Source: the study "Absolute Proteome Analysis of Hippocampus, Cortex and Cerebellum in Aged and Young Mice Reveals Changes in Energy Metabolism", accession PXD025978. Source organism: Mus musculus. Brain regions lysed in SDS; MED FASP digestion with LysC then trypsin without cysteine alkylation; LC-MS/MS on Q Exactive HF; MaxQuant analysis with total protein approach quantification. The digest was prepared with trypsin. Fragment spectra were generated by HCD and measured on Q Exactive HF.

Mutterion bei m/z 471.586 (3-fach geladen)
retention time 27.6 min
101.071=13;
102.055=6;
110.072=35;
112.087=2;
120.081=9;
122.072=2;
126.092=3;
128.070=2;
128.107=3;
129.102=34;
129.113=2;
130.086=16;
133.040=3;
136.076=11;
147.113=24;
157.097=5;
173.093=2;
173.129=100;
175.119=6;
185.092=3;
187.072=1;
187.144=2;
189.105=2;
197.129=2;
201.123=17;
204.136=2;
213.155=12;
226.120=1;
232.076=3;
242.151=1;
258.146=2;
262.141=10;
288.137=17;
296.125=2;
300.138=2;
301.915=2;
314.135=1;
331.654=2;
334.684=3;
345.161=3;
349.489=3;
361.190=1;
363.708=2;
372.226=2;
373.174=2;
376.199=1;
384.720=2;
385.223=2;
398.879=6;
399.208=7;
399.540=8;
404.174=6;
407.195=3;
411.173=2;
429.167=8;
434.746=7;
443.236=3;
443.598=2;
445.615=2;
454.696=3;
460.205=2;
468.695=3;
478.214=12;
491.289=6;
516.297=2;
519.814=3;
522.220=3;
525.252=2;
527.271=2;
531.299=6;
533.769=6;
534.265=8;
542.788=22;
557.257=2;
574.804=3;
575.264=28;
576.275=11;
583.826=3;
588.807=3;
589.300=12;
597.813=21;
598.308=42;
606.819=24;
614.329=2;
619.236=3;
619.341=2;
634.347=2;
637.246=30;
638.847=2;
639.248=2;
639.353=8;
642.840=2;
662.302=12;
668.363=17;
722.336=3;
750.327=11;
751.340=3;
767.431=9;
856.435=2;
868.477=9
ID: SIQCLTVHRNGGK
Confidence in the match: almost certain, 99%
Calculated monoisotopic mass: 1411.7354 Da; Matched intensity: 54%; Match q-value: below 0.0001; Protein: WD repeat-containing protein 1 (Wdr1, O88342); Location: 322-334; Species: Mus musculus; Measured neutral mass: 1411.736 Da; Residues whose order the peaks leave open: S1-I2, R9-G11
Fragment annotation: [(147.113, "y1"), (204.136, "y2"), (531.299, "y5"), (668.363, "y6"), (334.684, "y6^2"), (767.431, "y7"), (868.477, "y8"), (434.746, "y8^2"), (491.289, "y9^2"), (542.788, "y10^2"), (606.819, "y11^2"), (201.123, "b2"), (129.102, "y1-H2O"), (130.086, "y1-NH3"), (597.813, "y11-H2O^2"), (598.308, "y11-NH3^2"), (527.271, "b5-H2O"), (173.129, "a2"), (232.076, "internal QC"), (242.151, "internal IQ"), (345.161, "internal IQC"), (101.071, "Q immonium"), (110.072, "H immonium"), (112.087, "R-NH3 immonium"), (129.113, "R immonium")]
Likely also present: KYDDDISPSEDK, 3+, precursor 471.21. Ions: y2 262.141, b3 407.195, y4 478.214, b4 522.220, b5 637.246, y6 662.302